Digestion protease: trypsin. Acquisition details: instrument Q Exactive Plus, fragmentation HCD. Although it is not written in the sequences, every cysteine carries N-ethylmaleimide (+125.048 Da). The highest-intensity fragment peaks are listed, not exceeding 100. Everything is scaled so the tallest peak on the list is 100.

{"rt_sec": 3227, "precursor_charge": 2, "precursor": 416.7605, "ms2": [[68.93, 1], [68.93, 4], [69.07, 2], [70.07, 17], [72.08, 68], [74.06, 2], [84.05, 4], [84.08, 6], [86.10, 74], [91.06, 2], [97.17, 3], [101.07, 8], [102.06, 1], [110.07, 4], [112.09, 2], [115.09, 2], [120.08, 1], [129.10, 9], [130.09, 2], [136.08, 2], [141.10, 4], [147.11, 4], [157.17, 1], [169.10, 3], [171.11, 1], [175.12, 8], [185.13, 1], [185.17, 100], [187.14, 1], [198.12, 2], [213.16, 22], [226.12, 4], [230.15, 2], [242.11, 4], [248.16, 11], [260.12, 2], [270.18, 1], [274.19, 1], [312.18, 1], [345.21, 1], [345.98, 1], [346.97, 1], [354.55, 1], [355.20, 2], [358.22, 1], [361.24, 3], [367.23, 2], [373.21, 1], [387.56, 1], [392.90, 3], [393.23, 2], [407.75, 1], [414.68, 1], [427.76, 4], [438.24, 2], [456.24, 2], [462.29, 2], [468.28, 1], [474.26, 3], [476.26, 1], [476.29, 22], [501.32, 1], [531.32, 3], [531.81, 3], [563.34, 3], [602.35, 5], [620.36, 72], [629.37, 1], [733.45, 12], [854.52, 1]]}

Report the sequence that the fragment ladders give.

Charge 2+ and m/z 416.7605 put the neutral mass of the precursor at 831.506 Da.

y series, C-terminal residue first, counted from water plus a proton (19.018):
y1 147.11: +128.09 = K
y2 248.16: +101.05 = T
y3 361.24: +113.08 = L/I
y4 462.29: +101.05 = T
y5 563.34: +101.05 = T
y6 620.36: +57.02 = G
y7 733.45: +113.09 = L/I
Step from the final y ion to the whole peptide (MH+): 99.06 = V

With a proton (1.007) as the starting point, the b ladder from the N-terminus reads:
b2 213.16: +212.15 = perhaps L/I + V (order unknown)
b3 270.18: +57.02 = G

So the match is VIGTTITK, and its mass works out to 831.507 Da. Telling L from I takes more than these masses.

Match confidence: confident, 99%
Fragment ions: 147.11 is y1, 248.16 is y2, 361.24 is y3, 462.29 is y4, 563.34 is y5, 620.36 is y6, 733.45 is y7, 367.23 is y7^2, 213.16 is b2, 270.18 is b3, 129.10 is y1-H2O, 130.09 is y1-NH3, 230.15 is y2-H2O, 602.35 is y6-H2O, 358.22 is y7-H2O^2, 185.17 is a2, 407.75 is p-H2O^2, 171.11 is IG internal, 242.11 is GTT-H2O internal, 260.12 is GTT internal, 373.21 is IGTT internal, 72.08 is imm(V), 74.06 is imm(T), 84.08 is imm(K-NH3), 86.10 is imm(L/I)